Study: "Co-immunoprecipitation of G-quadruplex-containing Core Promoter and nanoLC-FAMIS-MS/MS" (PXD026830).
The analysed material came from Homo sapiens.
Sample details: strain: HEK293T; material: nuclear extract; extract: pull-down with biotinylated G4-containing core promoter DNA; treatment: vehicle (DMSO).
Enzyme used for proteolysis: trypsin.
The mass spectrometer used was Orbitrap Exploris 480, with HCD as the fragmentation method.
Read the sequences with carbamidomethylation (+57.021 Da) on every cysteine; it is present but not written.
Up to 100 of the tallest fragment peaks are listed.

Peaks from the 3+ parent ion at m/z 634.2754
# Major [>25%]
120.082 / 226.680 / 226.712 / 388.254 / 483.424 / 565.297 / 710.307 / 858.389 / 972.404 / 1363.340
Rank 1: LNGDETAVEDFCNNFR
Chance of being right: 60%
Competing matches: none of these 40%
Peak identities: {"120.082": "imm F", "710.307": "y5", "972.404": "y7"}